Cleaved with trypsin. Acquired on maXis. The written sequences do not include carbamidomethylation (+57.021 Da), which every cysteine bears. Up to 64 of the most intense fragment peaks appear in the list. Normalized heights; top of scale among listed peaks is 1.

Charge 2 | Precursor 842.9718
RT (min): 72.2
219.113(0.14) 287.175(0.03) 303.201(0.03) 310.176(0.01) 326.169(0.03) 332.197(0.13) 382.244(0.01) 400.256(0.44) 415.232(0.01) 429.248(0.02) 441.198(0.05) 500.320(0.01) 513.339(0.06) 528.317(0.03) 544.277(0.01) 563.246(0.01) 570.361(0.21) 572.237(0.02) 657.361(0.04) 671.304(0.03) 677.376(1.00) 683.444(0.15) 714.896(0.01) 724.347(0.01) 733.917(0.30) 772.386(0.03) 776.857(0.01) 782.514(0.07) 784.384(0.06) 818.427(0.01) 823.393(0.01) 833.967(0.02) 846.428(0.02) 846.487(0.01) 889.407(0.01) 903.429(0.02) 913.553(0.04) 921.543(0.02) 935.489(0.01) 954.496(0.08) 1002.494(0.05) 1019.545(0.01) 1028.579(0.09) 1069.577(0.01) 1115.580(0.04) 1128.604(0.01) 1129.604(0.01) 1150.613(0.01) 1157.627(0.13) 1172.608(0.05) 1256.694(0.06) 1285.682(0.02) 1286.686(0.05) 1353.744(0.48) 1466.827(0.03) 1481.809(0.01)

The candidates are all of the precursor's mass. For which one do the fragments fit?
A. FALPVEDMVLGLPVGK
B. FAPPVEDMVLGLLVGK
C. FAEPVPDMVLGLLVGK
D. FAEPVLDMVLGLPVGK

A
How many b and y ions does each candidate match? 26 for A, 5 for B, 6 for C and 20 for D.

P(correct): 0.99
Matched peaks: y3 = 303.20 | y4 = 400.26 | y5 = 513.34 | y6 = 570.36 | y7 = 683.44 | y8 = 782.51 | y9 = 913.55 | y10 = 1028.58 | y11 = 1157.63 | y12 = 1256.69 | y13 = 1353.74 | y13++ = 677.38 | y14 = 1466.83 | y14++ = 733.92 | b2 = 219.11 | b3 = 332.20 | b4 = 429.25 | b5 = 528.32 | b6 = 657.36 | b7 = 772.39 | b8 = 903.43 | b9 = 1002.49 | b10 = 1115.58 | b11 = 1172.61 | b12 = 1285.68 | b14 = 1481.81 | y4-H2O = 382.24 | a5 = 500.32 | precursor-H2O++ = 833.97 | int. PVE = 326.17 | int. PVED = 441.20 | int. PVEDM = 572.24 | int. PVEDMV = 671.30